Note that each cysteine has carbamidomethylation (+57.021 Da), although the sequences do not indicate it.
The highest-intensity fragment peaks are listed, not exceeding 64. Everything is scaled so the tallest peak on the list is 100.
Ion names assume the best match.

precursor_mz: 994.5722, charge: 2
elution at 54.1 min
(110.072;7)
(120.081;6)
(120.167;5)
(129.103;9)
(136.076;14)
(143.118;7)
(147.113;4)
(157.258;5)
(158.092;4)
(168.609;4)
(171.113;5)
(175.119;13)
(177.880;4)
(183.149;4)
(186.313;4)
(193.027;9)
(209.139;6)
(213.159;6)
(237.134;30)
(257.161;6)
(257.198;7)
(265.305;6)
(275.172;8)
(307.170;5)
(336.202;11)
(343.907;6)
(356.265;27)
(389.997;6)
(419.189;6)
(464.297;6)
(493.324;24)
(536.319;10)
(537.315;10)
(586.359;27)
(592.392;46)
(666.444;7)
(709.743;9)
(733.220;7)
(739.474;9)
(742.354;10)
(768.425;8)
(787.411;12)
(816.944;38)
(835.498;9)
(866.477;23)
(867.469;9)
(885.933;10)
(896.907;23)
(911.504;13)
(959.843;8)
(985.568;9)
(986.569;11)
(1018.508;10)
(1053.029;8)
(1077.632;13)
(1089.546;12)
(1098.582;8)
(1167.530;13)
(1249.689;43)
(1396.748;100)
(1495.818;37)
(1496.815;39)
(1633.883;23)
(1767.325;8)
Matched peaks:
110.072	H immonium
120.081	F immonium
158.092	y(1)-17
175.119	y(1)
209.139	internal-VH-28
213.159	internal-LV
237.134	internal-VH
257.198	b(2)
336.202	internal-VHV
356.265	b(3)
464.297	internal-KVHV
493.324	b(4)
536.319	y(4)
592.392	b(5)
768.425	b(14)-18^2
816.944	y(14)^2
835.498	y(7)
866.477	y(15)^2
911.504	b(8)
985.568	p-18^2
1077.632	y(9)
1249.689	y(11)
1396.748	y(12)
1495.818	y(13)
1496.815	y(13)+i
Peptide matches:
1. KKVHVFGDELSLVTLFR (high, 99%)
Modified residues: none
Mass error: +2.2 ppm
Bonds covered: 9 of 16
Protein match: Tumor necrosis factor ligand superfamily member 13B (TNFSF13B, Q9Y275)
Species: Homo sapiens
Neutral mass: 1987.130 Da
Residues the ladder does not order: G7-D8, E9-L10, S11-V13, T14-F16

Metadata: Taxonomy: Homo sapiens. Protease: trypsin. Fragmentation type: HCD.